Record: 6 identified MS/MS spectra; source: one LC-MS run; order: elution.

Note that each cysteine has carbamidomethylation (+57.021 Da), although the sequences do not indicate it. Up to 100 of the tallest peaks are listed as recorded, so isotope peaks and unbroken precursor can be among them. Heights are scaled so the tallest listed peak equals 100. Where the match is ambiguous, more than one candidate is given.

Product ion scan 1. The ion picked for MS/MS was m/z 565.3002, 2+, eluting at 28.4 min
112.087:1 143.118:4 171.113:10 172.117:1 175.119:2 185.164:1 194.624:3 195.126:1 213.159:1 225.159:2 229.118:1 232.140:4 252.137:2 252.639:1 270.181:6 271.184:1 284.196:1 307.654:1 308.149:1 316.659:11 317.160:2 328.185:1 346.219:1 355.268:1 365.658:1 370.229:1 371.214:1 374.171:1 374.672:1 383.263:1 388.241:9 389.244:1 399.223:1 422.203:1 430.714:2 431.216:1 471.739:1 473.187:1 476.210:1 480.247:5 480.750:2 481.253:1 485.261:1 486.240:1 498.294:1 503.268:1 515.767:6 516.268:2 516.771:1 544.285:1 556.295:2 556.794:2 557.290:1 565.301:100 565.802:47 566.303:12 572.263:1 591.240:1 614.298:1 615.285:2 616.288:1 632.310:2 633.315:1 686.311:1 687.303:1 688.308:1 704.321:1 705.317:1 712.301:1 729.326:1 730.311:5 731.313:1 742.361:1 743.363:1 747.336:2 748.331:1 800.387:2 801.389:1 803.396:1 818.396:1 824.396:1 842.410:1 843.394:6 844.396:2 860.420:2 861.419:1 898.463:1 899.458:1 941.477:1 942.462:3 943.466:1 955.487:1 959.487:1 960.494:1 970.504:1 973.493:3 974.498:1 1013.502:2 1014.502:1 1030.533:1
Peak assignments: {"565.30": "precursor++", "565.80": "precursor++ iso1", "566.30": "precursor++ iso2", "316.66": "y5++", "171.11": "b2", "388.24": "y3", "843.39": "y7-NH3", "270.18": "b3", "515.77": "y9++", "480.25": "y8++", "730.31": "y6-NH3", "143.12": "a2", "232.14": "y2", "942.46": "y8-NH3", "430.71": "y7++", "317.16": "y5++ iso1", "516.27": "y9++ iso1", "1013.50": "y9-NH3", "615.29": "y5-NH3", "556.30": "precursor-H2O++", "480.75": "y8++ iso1", "860.42": "y7", "747.34": "y6", "175.12": "y1", "556.79": "precursor-H2O++ iso1", "844.40": "y7-NH3 iso1", "632.31": "y5", "729.33": "y6-H2O", "731.31": "y6-NH3 iso1", "842.41": "y7-H2O", "185.16": "internal-VL-CO", "307.65": "y5-H2O++", "503.27": "y4", "389.24": "y3 iso1", "742.36": "b7", "943.47": "y8-NH3 iso1", "371.21": "y3-NH3", "486.24": "y4-NH3", "473.19": "internal-LDED", "374.17": "y6++", "213.16": "internal-VL", "614.30": "y5-H2O", "498.29": "b5", "1014.50": "y9-NH3 iso1", "112.09": "R-NH3 immonium", "955.49": "b9", "898.46": "b8", "431.22": "y7++ iso1", "271.18": "b3 iso1", "328.19": "internal-VLD", "941.48": "y8-H2O", "959.49": "y8", "308.15": "y5-NH3++", "471.74": "y8-NH3++", "383.26": "b4", "355.27": "a4", "172.12": "b2 iso1", "516.77": "y9++ iso2", "861.42": "y7 iso1", "370.23": "y3-H2O", "633.32": "y5 iso1", "616.29": "y5-NH3 iso1", "229.12": "internal-LD", "365.66": "y6-NH3++", "284.20": "internal-AVL", "481.25": "y8++ iso2", "422.20": "y7-NH3++", "485.26": "y4-H2O", "960.49": "y8 iso1", "1030.53": "y9", "399.22": "internal-AVLD", "374.67": "y6++ iso1", "743.36": "b7 iso1"}
Potential peptides:
1) VAVLDEDRGR, 99%

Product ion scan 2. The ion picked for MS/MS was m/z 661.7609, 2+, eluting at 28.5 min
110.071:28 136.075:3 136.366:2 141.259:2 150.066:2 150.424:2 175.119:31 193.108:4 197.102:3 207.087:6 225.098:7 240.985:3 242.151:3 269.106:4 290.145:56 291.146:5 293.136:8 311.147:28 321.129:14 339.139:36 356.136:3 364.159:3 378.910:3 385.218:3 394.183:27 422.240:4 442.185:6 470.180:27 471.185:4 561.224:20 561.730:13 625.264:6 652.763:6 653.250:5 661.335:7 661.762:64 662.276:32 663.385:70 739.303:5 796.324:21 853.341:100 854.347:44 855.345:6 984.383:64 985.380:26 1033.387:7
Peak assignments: {"853.34": "y8", "661.76": "precursor++", "984.38": "y9", "290.15": "y2", "854.35": "y8 iso1", "339.14": "b4", "175.12": "y1", "311.15": "a4", "110.07": "H immonium", "470.18": "b5", "985.38": "y9 iso1", "796.32": "y7", "561.22": "y10++", "321.13": "b4-H2O", "561.73": "y10++ iso1", "1033.39": "b11", "225.10": "internal-SH", "442.19": "a5", "207.09": "internal-SH-H2O", "625.26": "y5", "652.76": "precursor-H2O++", "855.35": "y8 iso2", "739.30": "y6", "653.25": "precursor-NH3++", "291.15": "y2 iso1", "269.11": "internal-HM", "471.19": "b5 iso1", "136.08": "Y immonium", "356.14": "internal-SHM", "197.10": "internal-SH-CO"}
Potential peptides:
1) GGSHMGGNYGDDR, 99%

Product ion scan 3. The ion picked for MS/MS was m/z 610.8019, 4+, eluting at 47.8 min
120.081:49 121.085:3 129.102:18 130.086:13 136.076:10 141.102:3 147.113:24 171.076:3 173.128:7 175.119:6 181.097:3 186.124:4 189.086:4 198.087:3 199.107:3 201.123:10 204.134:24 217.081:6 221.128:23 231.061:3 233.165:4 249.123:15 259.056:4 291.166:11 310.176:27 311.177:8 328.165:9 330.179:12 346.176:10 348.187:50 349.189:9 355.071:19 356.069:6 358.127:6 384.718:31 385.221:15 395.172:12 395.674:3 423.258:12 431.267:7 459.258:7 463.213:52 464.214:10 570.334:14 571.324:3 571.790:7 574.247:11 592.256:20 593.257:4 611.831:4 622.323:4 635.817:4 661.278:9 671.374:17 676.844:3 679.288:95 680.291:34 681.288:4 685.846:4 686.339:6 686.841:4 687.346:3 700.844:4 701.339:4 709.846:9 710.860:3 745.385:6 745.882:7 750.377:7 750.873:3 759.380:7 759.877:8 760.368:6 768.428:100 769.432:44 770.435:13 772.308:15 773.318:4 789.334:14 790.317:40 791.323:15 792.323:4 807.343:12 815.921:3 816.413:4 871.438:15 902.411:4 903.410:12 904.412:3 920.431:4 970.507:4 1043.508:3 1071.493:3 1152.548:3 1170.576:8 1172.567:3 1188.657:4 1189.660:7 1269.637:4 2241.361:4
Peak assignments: {"679.29": "y7", "463.21": "y5", "348.19": "y4", "120.08": "F immonium", "680.29": "y7 iso1", "204.13": "y2", "147.11": "y1", "592.26": "y6", "129.10": "y1-H2O", "130.09": "y1-NH3", "330.18": "y4-H2O", "291.17": "y3", "574.25": "y6-H2O", "201.12": "b2", "464.21": "y5 iso1", "661.28": "y7-H2O", "349.19": "y4 iso1", "173.13": "a2", "186.12": "y2-H2O", "681.29": "y7 iso2", "593.26": "y6 iso1", "121.09": "F immonium iso1"}
Potential peptides:
1) TVKELAPRCDVTFMLSEDGSGK, 98%

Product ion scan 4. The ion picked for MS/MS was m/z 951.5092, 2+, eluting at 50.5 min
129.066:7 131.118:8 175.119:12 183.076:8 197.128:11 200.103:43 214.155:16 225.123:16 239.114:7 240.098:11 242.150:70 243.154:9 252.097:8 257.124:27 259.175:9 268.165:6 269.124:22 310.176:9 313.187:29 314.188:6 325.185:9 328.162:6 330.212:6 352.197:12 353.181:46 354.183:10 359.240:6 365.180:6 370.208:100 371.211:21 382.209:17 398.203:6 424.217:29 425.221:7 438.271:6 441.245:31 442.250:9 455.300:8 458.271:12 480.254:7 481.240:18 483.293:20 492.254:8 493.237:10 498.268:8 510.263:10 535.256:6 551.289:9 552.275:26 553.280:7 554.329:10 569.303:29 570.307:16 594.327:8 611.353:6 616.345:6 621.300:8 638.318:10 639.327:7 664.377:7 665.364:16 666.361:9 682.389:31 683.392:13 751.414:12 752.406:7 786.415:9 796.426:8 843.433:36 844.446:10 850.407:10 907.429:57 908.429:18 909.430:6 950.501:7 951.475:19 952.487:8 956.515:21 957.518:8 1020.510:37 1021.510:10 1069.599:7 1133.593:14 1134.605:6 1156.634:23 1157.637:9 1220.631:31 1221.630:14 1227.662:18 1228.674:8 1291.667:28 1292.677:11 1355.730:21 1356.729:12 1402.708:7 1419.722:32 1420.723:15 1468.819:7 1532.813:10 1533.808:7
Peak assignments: {"370.21": "b3", "242.15": "b2", "907.43": "y8", "353.18": "b3-NH3", "200.10": "internal-QA", "1020.51": "y9", "843.43": "y8-CH4SO", "1419.72": "y13", "682.39": "b6", "1220.63": "y11", "441.25": "internal-QIQA", "313.19": "internal-IQA", "1291.67": "y12", "257.12": "internal-QQ", "1156.63": "y11-CH4SO", "371.21": "b3 iso1", "956.52": "y9-CH4SO", "1355.73": "y13-CH4SO", "483.29": "b4", "908.43": "y8 iso1", "1227.66": "y12-CH4SO", "225.12": "b2-NH3", "214.16": "a2", "665.36": "b6-NH3", "1420.72": "y13 iso1", "1221.63": "y11 iso1", "1133.59": "y10", "683.39": "b6 iso1", "352.20": "b3-H2O", "1356.73": "y13-CH4SO iso1", "175.12": "y1", "751.41": "b7-H2O", "1292.68": "y12 iso1", "354.18": "b3-NH3 iso1", "1021.51": "y9 iso1", "1532.81": "y14", "850.41": "y7", "666.36": "b6-NH3 iso1", "1157.64": "y11-CH4SO iso1", "243.15": "b2 iso1", "442.25": "internal-QIQA iso1", "786.42": "y7-CH4SO", "455.30": "a4", "594.33": "b5-NH3", "957.52": "y9-CH4SO iso1", "1228.67": "y12-CH4SO iso1", "498.27": "internal-QQIQ", "664.38": "b6-H2O", "1468.82": "y14-CH4SO", "1533.81": "y14 iso1", "1069.60": "y10-CH4SO", "1402.71": "y13-NH3", "611.35": "b5", "616.35": "y5", "359.24": "y3", "909.43": "y8 iso2", "1134.61": "y10 iso1", "314.19": "internal-IQA iso1"}
Potential peptides:
1) LQQIQASLLGSM(ox)EQALR, 99%

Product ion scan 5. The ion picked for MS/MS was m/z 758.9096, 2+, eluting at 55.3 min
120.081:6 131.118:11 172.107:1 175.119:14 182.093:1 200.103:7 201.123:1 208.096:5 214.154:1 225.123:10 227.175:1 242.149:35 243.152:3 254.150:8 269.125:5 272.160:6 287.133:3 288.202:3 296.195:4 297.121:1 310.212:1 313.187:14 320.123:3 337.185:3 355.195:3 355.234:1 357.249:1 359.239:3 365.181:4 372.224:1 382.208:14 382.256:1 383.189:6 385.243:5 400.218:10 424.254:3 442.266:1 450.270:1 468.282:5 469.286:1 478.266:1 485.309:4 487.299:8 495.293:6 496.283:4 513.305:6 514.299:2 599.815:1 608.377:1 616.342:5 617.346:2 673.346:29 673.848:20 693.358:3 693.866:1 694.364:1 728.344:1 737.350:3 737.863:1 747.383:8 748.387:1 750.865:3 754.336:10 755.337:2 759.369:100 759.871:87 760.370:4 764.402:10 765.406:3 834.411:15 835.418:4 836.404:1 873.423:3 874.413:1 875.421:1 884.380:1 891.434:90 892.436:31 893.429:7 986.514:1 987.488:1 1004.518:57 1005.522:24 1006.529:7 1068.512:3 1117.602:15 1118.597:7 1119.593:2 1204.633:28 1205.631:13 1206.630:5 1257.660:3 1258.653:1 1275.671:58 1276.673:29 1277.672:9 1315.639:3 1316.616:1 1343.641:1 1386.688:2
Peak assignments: {"891.43": "y8", "1275.67": "y12", "1004.52": "y9", "242.15": "b2", "892.44": "y8 iso1", "1276.67": "y12 iso1", "1204.63": "y11", "1005.52": "y9 iso1", "1117.60": "y10", "834.41": "y7", "175.12": "y1", "313.19": "b3", "382.21": "b4-H2O", "1205.63": "y11 iso1", "225.12": "b2-NH3", "400.22": "b4", "1277.67": "y12 iso2", "487.30": "y4", "254.15": "internal-ASL-H2O", "747.38": "y6", "200.10": "internal-QA", "1118.60": "y10 iso1", "1006.53": "y9 iso2", "513.31": "b5", "383.19": "b4-NH3", "495.29": "b5-H2O", "272.16": "internal-ASL", "269.13": "internal-QAS-H2O", "616.34": "y5", "1206.63": "y11 iso2", "385.24": "internal-ASLL", "835.42": "y7 iso1", "485.31": "a5", "693.36": "y13-H2O++", "359.24": "y3", "243.15": "b2 iso1", "288.20": "y2", "873.42": "y8-H2O", "1257.66": "y12-H2O", "287.13": "internal-QAS", "617.35": "y5 iso1", "1119.59": "y10 iso2", "172.11": "internal-QA-CO", "987.49": "y9-NH3", "1258.65": "y12-H2O iso1", "372.22": "a4", "875.42": "y8-NH3 iso1", "201.12": "internal-SL", "874.41": "y8-NH3", "748.39": "y6 iso1", "469.29": "y4-H2O", "608.38": "b6-H2O", "214.15": "a2", "986.51": "y9-H2O", "227.18": "internal-LL"}
Potential peptides:
1) IQASLLGSMEQALR, 99%

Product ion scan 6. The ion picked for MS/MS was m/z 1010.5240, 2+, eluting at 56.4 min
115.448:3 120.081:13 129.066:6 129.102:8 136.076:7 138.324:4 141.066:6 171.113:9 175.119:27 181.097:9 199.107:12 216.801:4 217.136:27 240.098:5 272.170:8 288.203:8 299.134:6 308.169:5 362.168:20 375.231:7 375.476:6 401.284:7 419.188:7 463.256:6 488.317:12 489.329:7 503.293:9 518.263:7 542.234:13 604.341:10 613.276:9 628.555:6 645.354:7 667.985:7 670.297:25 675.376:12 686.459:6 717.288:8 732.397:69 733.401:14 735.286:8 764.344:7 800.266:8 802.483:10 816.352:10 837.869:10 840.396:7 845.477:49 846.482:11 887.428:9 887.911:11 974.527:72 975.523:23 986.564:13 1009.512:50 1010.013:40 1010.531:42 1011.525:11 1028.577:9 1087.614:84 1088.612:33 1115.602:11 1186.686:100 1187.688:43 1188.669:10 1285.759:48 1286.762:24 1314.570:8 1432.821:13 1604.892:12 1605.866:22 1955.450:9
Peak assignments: {"1186.69": "y12", "1087.61": "y11", "974.53": "y10", "732.40": "y8", "845.48": "y9", "1285.76": "y13", "1187.69": "y12 iso1", "1088.61": "y11 iso1", "175.12": "y1", "1286.76": "y13 iso1", "975.52": "y10 iso1", "362.17": "internal-DFV", "733.40": "y8 iso1", "120.08": "F immonium", "1432.82": "y14", "675.38": "y7", "1604.89": "y16", "846.48": "y9 iso1", "604.34": "y6", "816.35": "b8-H2O", "171.11": "internal-LG", "503.29": "y5", "735.29": "b7", "717.29": "b7-H2O", "288.20": "y2", "375.23": "y3", "141.07": "b2-H2O", "129.07": "internal-GA"}
Potential peptides:
1) GTEQGDFVVLELGATGASLR, 99%

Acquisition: Organism of origin: Homo sapiens. The peptide ions were fragmented by HCD.